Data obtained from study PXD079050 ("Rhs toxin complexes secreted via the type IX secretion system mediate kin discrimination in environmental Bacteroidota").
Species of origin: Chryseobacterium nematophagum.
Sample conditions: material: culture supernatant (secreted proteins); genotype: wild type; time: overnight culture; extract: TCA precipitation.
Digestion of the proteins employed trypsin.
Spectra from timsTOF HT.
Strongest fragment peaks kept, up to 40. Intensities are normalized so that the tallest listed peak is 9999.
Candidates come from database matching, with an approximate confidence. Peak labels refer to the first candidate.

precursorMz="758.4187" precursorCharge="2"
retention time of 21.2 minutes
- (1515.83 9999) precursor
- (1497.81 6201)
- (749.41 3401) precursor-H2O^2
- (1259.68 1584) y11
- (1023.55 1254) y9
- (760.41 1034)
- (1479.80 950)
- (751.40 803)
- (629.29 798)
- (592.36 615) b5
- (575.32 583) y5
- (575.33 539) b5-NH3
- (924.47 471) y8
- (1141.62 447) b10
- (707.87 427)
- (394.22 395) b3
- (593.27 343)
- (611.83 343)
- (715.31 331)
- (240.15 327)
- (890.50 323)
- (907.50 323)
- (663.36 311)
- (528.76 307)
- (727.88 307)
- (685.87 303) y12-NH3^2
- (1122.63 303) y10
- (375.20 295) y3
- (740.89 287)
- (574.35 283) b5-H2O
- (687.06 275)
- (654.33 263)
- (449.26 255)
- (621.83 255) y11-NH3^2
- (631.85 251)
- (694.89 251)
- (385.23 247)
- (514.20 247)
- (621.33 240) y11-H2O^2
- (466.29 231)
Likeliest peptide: QKHVVYSVTVNNK, probability 99%
Formula: C67H110N20O20; Calculated mass: 1514.8205 Da; Cleavages seen: 6 of 12; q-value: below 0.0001; Precursor neutral mass: 1514.823 Da; Order taken from the database: Q1-K2, Y6-V8, T9-V10, N11-K13